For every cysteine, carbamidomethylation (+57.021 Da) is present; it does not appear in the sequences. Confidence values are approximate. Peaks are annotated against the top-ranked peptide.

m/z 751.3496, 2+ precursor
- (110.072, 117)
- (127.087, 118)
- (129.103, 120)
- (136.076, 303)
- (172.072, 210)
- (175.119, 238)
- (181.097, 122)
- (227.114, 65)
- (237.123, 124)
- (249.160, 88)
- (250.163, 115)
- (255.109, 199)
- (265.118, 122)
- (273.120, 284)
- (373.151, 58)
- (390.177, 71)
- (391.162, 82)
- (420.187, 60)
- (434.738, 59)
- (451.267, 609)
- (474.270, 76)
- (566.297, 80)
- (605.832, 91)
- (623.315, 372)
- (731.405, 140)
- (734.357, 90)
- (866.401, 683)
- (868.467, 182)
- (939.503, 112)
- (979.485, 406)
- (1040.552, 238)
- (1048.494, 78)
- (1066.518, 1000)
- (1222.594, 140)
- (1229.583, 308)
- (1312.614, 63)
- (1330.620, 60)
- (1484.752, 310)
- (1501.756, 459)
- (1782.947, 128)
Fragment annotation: [(175.12, "y1+"), (451.27, "y3+"), (566.30, "y4+"), (623.32, "y5+"), (866.40, "y7+"), (979.49, "y8+"), (1066.52, "y9+"), (1229.58, "y10+"), (1330.62, "y11+"), (172.07, "b2+"), (273.12, "b3+"), (1312.61, "y11-H2O+"), (255.11, "b3-H2O+"), (237.12, "int TY-CO"), (265.12, "int TY"), (136.08, "immonium Y")]
Match: GNTYSINEGN[Deamidated]YIR [99%]
Precursor mass error: +0.1 ppm; Cleavages seen: 9 of 12; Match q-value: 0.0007; Protein match: Fructose-1,6-bisphosphatase class 1 (fbp, A0A330GCI4); Location: 200-212; Species: Enterobacter cloacae; Precursor neutral mass: 1500.685 Da

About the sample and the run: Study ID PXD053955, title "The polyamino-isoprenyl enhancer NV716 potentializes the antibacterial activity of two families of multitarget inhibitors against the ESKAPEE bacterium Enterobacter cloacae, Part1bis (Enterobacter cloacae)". The sample material stems from Enterobacter cloacae. Sample conditions: strain: ATCC 23355; material: cell lysate; extract: streptavidin enrichment of click-labelled proteins. Protease: trypsin. These spectra were measured on Q Exactive Plus. Fragments with a clear isotope pattern were recalculated as singly charged ions.